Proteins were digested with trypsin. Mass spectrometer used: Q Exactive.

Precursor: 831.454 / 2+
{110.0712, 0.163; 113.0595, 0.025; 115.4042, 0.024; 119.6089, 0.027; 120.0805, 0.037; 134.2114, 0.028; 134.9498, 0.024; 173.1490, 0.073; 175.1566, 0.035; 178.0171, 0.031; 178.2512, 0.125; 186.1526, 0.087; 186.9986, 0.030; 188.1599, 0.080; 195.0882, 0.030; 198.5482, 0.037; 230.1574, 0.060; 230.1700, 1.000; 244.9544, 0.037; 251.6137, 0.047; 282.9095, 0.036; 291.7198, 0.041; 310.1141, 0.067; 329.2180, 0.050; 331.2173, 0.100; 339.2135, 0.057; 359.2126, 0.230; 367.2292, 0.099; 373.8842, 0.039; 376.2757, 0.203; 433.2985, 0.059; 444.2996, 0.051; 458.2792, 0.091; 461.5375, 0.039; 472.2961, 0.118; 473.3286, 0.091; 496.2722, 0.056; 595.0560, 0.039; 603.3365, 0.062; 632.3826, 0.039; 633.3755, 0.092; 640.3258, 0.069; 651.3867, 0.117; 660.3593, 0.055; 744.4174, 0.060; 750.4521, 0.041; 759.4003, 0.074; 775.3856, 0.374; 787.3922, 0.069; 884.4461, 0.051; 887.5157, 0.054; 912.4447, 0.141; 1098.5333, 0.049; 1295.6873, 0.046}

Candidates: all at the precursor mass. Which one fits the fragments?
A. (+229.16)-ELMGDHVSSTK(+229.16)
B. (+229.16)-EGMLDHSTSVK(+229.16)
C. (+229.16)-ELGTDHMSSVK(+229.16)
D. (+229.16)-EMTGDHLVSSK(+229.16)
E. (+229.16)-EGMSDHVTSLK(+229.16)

Pick A, (+229.16)-ELMGDHVSSTK(+229.16). In terms of matched b and y ions, the counts are 10 for A, 7 for B, 3 for C, 2 for D and 2 for E.

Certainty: 99%
Assignments: [(376.2757, "y1"), (651.3867, "y4"), (750.4521, "y5"), (887.5157, "y6"), (359.2126, "b1"), (472.2961, "b2"), (603.3365, "b3"), (660.3593, "b4"), (775.3856, "b5"), (912.4447, "b6"), (633.3755, "y4-H2O"), (331.2173, "a1"), (444.2996, "a2"), (884.4461, "a6"), (310.1141, "int(GDH)"), (110.0712, "imm. H"), (230.1700, "intact tag")]